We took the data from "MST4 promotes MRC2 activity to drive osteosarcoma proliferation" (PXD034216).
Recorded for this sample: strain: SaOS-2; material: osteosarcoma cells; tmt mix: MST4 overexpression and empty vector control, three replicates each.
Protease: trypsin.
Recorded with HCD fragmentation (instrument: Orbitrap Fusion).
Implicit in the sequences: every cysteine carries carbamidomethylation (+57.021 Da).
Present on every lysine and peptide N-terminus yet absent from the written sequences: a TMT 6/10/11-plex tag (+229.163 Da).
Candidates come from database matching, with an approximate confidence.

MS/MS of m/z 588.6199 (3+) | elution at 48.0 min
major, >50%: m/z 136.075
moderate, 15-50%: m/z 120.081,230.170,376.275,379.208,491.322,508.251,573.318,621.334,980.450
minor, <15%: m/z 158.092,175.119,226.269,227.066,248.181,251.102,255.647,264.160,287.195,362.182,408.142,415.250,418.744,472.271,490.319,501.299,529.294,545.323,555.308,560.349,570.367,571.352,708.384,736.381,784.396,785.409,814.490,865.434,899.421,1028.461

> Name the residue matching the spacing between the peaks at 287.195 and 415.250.
Taking the difference yields 128.055, in agreement with glutamine (Q), residue mass 128.059.

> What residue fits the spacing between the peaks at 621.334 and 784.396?
Here the gap is 163.062, a match for tyrosine (Y) with its residue mass of 163.063.

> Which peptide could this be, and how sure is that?
* GQGTYEDYLEGFR | 0.99

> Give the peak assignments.
  120.081 immonium F
  136.075 immonium Y
  158.092 y1-NH3
  175.119 y1
  230.170 cleaved tag
  287.195 b1
  362.182 y3-NH3
  379.208 y3
  408.142 internal-YED
  415.250 b2
  472.271 b3
  508.251 y4
  545.323 a4
  555.308 b4-H2O
  573.318 b4
  621.334 y5
  708.384 a5
  736.381 b5
  784.396 y6
  899.421 y7
  980.450 b7
  1028.461 y8

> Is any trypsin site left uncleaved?
None were missed.

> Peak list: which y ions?
y1, y3, y4, y5, y6, y7 and y8.